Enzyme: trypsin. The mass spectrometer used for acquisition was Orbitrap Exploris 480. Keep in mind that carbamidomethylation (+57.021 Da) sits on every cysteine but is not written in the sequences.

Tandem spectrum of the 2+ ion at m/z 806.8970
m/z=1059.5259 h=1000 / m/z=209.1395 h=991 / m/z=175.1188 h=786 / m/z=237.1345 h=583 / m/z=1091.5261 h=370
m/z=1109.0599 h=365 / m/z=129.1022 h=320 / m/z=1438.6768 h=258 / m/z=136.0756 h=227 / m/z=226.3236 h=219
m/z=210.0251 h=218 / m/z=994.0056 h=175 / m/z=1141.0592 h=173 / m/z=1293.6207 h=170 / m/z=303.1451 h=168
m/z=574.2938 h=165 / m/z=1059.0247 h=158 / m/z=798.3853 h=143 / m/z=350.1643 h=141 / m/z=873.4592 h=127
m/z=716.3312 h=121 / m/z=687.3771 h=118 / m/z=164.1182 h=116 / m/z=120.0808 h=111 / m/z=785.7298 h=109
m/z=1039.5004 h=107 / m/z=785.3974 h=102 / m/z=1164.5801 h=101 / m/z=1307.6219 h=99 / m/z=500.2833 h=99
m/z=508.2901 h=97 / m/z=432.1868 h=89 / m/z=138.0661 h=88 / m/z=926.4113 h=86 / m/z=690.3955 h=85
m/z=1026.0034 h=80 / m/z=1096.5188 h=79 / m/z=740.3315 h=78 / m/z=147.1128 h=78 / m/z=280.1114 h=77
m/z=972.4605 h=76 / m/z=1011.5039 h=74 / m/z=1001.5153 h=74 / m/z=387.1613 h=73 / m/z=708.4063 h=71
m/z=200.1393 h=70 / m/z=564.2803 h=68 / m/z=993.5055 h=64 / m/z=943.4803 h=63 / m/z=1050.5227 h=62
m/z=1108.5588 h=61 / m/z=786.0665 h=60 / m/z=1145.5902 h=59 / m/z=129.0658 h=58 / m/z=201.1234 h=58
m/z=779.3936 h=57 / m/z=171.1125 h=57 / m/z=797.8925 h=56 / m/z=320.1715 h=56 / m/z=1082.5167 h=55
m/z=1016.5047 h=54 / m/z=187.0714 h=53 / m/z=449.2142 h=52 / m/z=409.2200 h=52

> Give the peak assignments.
175.1188 -> y1 +R; 574.2938 -> y5; 687.3771 -> y6 +I; 873.4592 -> y7 +W; 1001.5153 -> y8 +Q; 1164.5801 -> y9 +Y; 1293.6207 -> y10 +E; 320.1715 -> b2 +YR; 449.2142 -> b3 +E; 740.3315 -> b5 +YQ; 926.4113 -> b6 +W; 1039.5004 -> b7 +I; 1096.5188 -> b8 +G; 1438.6768 -> b11 +LND; 387.1613 -> y3-NH3; 303.1451 -> b2-NH3; 432.1868 -> b3-NH3; 1011.5039 -> a7; 797.8925 -> p-H2O(2+); 798.3853 -> p-NH3(2+); 136.0756 -> Y immonium

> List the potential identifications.
  YREYQWIGLNDR [confident, 99%]